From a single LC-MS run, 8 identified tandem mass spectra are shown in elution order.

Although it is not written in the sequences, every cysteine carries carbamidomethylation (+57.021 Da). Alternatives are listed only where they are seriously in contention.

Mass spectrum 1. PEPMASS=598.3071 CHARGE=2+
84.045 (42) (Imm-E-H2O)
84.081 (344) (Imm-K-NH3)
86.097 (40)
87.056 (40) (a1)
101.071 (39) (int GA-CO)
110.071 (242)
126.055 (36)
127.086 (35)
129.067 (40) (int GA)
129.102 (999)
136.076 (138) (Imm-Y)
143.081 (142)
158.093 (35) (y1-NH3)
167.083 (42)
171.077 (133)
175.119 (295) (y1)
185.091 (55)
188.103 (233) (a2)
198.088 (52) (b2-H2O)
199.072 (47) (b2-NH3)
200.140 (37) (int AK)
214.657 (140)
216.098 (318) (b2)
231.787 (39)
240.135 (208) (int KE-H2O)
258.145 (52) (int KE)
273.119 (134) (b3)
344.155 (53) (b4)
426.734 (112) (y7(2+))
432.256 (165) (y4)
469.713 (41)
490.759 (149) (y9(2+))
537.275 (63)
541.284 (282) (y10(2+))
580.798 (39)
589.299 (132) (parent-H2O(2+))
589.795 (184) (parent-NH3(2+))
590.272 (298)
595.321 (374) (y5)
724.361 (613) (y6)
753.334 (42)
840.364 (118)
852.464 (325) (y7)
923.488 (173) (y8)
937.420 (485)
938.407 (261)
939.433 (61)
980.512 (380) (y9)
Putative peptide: NTGAKEYASVR
Conf.: confident
Chemical formula: C50H82N16O18

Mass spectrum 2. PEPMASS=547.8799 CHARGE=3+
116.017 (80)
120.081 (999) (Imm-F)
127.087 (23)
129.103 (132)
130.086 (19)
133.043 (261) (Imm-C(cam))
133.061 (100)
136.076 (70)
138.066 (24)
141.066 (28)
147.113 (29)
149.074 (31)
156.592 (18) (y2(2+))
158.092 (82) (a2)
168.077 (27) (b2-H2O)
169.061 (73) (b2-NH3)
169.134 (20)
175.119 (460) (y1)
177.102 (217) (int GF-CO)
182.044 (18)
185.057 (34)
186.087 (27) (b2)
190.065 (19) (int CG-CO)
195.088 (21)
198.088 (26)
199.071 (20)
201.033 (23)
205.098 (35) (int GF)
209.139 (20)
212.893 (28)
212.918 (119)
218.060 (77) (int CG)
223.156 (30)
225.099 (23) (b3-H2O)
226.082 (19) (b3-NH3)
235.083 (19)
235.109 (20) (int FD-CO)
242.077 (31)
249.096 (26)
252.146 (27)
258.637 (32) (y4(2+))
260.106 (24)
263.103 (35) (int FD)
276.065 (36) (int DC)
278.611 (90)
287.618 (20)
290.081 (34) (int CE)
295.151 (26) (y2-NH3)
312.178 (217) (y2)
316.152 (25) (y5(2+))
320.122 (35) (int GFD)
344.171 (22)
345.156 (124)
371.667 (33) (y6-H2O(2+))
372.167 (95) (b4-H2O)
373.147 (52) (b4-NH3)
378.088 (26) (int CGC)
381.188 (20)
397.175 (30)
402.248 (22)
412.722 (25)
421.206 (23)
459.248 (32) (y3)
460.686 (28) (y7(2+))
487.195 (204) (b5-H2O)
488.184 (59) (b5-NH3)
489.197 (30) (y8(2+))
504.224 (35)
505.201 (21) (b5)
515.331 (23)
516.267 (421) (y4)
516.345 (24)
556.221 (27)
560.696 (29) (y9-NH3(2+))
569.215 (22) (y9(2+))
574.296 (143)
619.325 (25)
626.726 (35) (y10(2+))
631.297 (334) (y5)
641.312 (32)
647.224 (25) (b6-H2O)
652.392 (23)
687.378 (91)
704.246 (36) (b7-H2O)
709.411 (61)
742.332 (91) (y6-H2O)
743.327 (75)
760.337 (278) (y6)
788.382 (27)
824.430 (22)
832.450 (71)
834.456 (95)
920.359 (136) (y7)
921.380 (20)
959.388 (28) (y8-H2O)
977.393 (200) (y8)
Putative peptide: QGGFDCGCEDGFHR
Conf.: confident
Chemical formula: C66H92N22O24S2

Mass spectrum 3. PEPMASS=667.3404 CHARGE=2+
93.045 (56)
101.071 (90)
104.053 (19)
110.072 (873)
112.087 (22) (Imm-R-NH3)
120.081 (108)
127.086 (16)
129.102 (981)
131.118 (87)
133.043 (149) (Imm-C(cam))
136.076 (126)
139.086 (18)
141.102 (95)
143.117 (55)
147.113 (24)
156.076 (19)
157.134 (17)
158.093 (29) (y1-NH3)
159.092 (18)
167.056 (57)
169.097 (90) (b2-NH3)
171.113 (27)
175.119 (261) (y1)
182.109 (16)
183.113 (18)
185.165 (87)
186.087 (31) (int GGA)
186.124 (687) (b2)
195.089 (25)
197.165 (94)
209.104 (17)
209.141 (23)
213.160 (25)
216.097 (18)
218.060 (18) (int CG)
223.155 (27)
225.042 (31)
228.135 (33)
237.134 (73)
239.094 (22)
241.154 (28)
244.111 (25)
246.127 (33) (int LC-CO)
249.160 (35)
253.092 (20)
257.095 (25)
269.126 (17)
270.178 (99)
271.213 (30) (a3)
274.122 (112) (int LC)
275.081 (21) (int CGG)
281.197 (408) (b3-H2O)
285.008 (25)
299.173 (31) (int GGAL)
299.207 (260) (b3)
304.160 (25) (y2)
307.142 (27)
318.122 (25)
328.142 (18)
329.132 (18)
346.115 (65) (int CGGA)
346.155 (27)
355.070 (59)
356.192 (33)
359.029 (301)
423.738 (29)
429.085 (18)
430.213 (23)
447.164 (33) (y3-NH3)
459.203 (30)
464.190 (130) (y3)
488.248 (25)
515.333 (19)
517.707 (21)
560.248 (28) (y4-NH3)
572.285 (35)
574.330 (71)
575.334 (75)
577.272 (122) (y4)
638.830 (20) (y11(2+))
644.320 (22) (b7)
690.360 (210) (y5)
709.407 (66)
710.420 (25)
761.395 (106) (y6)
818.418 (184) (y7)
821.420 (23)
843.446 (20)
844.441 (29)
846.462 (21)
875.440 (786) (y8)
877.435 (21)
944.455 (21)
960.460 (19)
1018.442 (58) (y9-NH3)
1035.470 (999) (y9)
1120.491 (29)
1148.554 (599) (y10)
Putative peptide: GKLCGGALLCER
Conf.: confident
Chemical formula: C54H96N18O17S2

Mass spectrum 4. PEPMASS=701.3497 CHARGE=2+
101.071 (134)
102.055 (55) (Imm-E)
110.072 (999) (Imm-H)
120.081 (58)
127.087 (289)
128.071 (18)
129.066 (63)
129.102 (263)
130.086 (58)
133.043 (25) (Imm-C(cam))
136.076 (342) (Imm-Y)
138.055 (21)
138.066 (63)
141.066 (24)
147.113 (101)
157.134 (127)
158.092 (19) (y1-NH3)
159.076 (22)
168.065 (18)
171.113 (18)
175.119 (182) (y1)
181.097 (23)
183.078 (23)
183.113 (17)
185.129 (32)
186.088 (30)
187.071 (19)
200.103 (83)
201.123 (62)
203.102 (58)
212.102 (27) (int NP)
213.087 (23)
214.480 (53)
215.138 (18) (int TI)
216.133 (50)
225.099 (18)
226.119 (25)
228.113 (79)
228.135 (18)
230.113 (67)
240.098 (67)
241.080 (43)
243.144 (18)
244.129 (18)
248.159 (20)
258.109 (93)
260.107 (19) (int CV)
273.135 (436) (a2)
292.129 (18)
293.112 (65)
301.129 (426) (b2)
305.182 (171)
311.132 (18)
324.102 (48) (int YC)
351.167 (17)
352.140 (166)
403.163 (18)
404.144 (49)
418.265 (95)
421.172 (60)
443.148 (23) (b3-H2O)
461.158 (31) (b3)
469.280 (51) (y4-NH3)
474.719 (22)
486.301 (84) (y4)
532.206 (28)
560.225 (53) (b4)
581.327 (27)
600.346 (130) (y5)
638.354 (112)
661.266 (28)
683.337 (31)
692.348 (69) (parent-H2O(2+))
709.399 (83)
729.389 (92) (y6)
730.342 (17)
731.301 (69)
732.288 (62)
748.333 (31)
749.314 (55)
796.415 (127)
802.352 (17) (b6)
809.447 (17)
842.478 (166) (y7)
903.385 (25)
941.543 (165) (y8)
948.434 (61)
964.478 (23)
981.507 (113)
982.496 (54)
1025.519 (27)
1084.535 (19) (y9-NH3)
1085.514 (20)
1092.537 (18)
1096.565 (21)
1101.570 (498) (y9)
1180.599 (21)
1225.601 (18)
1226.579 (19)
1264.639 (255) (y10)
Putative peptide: HYCVIENPTIR
Conf.: confident
Chemical formula: C61H96N18O18S

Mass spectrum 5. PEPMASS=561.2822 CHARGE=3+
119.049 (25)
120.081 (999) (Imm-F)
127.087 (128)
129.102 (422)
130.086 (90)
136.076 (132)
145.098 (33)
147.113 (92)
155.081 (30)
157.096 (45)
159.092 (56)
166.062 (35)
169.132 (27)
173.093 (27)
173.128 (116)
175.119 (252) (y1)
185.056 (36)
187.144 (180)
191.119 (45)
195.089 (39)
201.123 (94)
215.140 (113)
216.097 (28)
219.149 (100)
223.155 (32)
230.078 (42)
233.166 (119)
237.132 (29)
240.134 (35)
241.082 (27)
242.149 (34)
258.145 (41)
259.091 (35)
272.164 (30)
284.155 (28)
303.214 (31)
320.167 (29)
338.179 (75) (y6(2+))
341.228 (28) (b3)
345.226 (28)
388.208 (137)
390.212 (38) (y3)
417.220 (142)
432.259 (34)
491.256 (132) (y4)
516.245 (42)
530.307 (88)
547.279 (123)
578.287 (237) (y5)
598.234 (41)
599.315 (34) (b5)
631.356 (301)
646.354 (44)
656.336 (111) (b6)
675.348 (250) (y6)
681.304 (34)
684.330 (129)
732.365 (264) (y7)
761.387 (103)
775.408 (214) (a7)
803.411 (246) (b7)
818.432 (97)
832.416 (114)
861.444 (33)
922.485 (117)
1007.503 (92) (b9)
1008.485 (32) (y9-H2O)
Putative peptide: ALREEGFFGPSTSQR
Conf.: confident
Chemical formula: C73H112N22O24

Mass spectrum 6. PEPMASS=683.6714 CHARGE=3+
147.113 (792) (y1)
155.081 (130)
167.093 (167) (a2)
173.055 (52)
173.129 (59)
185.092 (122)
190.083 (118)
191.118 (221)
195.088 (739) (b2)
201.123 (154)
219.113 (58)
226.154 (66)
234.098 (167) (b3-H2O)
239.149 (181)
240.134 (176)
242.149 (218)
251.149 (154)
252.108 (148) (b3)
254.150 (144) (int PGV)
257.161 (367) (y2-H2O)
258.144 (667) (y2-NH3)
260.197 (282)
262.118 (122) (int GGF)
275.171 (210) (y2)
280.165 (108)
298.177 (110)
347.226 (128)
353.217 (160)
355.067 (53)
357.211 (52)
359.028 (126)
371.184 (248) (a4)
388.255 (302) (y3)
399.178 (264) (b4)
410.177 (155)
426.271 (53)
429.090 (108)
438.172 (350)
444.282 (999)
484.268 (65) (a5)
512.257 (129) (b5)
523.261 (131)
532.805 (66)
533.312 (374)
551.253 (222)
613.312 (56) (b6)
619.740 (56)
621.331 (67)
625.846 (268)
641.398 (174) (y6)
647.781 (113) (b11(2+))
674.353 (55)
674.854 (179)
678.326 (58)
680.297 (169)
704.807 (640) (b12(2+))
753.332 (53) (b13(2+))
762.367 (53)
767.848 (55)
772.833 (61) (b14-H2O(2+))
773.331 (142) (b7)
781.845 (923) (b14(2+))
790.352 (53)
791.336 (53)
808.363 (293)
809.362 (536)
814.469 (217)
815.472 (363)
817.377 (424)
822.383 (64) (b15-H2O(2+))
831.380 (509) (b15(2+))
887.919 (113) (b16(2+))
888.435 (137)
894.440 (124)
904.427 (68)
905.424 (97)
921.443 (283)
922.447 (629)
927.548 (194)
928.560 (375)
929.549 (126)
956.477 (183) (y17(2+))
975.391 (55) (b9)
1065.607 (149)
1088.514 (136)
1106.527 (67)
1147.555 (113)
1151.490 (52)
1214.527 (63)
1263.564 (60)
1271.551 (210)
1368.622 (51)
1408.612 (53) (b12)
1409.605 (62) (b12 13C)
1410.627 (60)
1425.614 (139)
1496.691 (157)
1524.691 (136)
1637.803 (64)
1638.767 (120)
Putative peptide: HGGFLTCSDRYNPGVLQK
Conf.: confident
Chemical formula: C89H137N27O27S

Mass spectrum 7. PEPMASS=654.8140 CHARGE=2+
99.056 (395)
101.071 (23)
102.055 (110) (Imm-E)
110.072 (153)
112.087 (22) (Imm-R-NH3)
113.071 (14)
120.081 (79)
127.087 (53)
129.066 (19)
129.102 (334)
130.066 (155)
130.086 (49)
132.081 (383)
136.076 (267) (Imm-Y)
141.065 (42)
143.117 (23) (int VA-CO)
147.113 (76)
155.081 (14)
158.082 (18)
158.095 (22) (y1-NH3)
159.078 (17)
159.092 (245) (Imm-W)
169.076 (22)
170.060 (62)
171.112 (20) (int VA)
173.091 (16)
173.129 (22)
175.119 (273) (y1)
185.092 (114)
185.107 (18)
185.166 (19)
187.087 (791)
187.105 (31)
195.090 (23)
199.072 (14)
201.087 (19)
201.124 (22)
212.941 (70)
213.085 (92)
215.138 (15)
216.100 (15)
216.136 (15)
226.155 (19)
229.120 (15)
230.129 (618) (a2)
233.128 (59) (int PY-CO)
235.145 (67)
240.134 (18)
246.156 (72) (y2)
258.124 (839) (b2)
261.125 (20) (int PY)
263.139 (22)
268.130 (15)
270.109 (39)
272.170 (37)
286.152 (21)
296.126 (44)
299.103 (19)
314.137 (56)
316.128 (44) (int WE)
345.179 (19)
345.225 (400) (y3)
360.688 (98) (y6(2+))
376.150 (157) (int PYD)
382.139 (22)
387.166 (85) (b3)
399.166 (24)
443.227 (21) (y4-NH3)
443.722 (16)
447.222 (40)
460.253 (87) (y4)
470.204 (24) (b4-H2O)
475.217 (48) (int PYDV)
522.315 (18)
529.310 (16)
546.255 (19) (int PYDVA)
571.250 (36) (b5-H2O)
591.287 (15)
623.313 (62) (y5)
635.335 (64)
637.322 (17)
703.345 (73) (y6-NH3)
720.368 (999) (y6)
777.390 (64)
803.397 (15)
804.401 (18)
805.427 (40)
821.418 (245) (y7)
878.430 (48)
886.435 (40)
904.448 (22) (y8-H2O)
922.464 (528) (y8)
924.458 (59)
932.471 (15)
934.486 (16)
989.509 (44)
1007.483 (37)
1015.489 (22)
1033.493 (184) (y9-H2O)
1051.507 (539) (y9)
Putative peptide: AWETTPYDVAR
Conf.: confident
Chemical formula: C59H85N15O19

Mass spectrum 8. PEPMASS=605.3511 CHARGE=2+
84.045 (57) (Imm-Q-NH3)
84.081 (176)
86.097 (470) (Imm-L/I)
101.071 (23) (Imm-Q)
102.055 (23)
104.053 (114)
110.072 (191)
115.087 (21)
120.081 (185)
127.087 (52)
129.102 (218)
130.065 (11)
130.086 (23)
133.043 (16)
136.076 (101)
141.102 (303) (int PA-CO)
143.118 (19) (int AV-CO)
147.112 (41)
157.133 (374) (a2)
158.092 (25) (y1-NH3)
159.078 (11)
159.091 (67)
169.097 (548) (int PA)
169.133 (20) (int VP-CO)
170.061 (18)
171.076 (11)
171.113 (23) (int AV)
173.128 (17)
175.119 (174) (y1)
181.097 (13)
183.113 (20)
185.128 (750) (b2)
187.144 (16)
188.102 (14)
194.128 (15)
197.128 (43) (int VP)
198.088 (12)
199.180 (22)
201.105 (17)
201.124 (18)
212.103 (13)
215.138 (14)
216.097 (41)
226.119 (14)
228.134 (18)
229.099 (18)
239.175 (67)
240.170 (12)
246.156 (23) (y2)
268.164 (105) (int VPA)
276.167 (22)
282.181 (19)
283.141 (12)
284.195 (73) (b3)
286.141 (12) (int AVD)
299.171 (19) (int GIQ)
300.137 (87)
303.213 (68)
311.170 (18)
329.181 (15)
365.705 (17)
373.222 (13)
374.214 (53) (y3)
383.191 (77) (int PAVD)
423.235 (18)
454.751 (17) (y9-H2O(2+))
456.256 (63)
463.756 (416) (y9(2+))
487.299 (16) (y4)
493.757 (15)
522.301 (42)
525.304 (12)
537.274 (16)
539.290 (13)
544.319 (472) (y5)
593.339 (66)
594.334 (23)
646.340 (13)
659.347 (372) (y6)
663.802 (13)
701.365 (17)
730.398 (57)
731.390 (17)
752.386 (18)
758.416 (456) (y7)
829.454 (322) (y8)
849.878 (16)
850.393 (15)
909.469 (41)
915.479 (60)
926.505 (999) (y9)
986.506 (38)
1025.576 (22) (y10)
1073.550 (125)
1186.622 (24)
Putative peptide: ALVPAVDGIQAR
Conf.: confident
Chemical formula: C53H92N16O16

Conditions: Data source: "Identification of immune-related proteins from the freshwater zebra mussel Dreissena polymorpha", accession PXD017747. The origin of the sample is Dreissena polymorpha. Protein digestion was performed with trypsin. The instrument in this experiment was Q Exactive HF.